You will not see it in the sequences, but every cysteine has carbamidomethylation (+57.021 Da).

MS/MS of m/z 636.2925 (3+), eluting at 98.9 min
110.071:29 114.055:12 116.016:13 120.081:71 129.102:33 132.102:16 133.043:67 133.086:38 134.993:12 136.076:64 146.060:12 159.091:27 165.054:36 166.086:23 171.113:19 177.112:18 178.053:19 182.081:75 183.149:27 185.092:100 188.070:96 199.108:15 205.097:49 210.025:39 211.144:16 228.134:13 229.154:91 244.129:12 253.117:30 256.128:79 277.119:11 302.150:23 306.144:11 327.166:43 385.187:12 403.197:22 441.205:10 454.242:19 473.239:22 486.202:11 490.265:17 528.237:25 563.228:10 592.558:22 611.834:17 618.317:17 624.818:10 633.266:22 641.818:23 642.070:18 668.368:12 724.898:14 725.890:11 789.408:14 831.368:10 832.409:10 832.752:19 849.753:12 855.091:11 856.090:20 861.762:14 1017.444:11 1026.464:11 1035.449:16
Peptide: (ac)-AAAANSGSSLPLFDCPTW
Posterior probability: 0.99
Modifications: acetylation on the N-terminus | Calculated mass: 1905.8567 Da | Precursor mass error: -0.5 ppm | Cleavages seen: 11 of 17 | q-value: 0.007 | Protein match: Nuclear inhibitor of protein phosphatase 1 (PPP1R8, Q12972) | Taxon: Homo sapiens | Observed mass: 1905.856 Da | Residues whose order the peaks leave open: G7-L10, P11-D14
Assigned peaks:
110.071 29 unknown
114.055 12 b1
116.016 13 unknown
120.081 71 F immonium
129.102 33 unknown
132.102 16 unknown
133.043 67 C(cam) immonium
133.086 38 unknown
134.993 12 unknown
136.076 64 unknown
146.060 12 unknown
159.091 27 W immonium
165.054 36 unknown
166.086 23 unknown
171.113 19 unknown
177.112 18 unknown
178.053 19 unknown
182.081 75 unknown
183.149 27 unknown
185.092 100 b2
188.070 96 unknown
199.108 15 unknown
205.097 49 y1
210.025 39 unknown
211.144 16 unknown
228.134 13 a3
229.154 91 unknown
244.129 12 unknown
253.117 30 unknown
256.128 79 b3
277.119 11 unknown
302.150 23 unknown
306.144 11 y2
327.166 43 b4
385.187 12 y3-H2O
403.197 22 y3
441.205 10 b5
454.242 19 unknown
473.239 22 PLFD internal
486.202 11 unknown
490.265 17 unknown
528.237 25 b6
563.228 10 y4
592.558 22 unknown
611.834 17 unknown
618.317 17 unknown
624.818 10 unknown
633.266 22 PLFDC internal
641.818 23 unknown
642.070 18 unknown
668.368 12 unknown
724.898 14 unknown
725.890 11 unknown
789.408 14 unknown
831.368 10 unknown
832.409 10 unknown
832.752 19 unknown
849.753 12 unknown
855.091 11 unknown
856.090 20 unknown
861.762 14 unknown
1017.444 11 y8-H2O
1026.464 11 unknown
1035.449 16 y8

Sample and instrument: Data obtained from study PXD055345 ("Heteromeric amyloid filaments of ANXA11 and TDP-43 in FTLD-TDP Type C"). Sample source (organism): Homo sapiens. Sample details: material: prefrontal cortex, sarkosyl-insoluble filament extract; clinical group: FTLD-TDP type C; extract: sarkosyl-insoluble, chymotrypsin digest; fraction: 1. Digestion: chymotrypsin. The spectra come from Q Exactive Plus, and fragmentation was by HCD.